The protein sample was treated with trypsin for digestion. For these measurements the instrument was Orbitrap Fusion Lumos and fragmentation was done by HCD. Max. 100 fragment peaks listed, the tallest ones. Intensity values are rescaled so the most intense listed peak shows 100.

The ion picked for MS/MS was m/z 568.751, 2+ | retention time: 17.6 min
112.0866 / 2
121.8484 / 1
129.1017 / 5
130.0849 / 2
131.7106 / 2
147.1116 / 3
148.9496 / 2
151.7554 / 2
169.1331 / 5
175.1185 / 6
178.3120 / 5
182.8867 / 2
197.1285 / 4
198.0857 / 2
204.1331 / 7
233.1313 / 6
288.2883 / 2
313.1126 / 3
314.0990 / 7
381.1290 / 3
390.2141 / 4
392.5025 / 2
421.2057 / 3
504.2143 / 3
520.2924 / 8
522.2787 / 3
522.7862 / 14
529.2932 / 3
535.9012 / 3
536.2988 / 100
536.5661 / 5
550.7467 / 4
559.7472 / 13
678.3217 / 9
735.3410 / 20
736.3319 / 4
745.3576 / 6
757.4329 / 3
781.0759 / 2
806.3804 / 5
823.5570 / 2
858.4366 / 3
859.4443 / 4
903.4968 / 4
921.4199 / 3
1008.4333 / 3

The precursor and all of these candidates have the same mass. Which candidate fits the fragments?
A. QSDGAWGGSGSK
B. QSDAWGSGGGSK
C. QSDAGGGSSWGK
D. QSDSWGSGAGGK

C, i.e. QSDAGGGSSWGK.

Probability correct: 99%
Explained peaks: 147.1116 y1 +K, 204.1331 y2 +G, 390.2141 y3 +W, 678.3217 y7, 735.3410 y8 +G, 806.3804 y9 +A, 921.4199 y10 +D, 1008.4333 y11 +S, 129.1017 y1-H2O, 130.0849 y1-NH3, 198.0857 b2-H2O, 313.1126 b3-H2O, 314.0990 b3-NH3, 559.7472 prec-H2O²⁺